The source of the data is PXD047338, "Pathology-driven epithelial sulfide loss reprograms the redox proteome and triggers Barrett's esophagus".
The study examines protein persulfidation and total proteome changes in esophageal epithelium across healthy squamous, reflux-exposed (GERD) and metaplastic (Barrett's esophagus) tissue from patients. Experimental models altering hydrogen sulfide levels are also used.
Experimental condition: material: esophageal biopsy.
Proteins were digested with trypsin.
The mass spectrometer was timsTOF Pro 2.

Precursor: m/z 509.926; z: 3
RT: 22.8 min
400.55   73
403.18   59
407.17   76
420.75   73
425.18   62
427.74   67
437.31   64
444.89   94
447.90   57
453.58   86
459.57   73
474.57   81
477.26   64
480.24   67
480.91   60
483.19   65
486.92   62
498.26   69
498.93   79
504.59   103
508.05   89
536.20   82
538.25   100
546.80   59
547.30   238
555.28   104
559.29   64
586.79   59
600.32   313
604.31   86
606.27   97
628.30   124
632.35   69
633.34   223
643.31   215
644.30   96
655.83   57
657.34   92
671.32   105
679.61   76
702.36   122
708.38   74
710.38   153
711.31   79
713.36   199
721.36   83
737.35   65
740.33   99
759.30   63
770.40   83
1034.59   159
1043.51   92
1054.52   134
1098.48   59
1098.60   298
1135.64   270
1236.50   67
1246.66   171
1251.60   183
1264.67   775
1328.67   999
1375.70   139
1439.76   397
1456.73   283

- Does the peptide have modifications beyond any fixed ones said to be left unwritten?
  Modified: yes (oxidation on M9).

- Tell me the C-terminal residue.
  Arginine (R)

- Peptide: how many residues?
  Peptide length = 13 residues.

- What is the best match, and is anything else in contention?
  AQETGHLVM(+15.99)DVRR [98%]

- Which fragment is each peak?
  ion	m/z
y10+++	400.55
int(ETGH)	425.18
y10++	600.32
b6-H2O	606.27
y11-H2O++	655.83
b7	737.35
y9-CH4SO	1034.59
b10	1098.48
y9	1098.60
y10-CH4SO	1135.64
y11-CH4SO	1264.67
y11	1328.67
y12	1456.73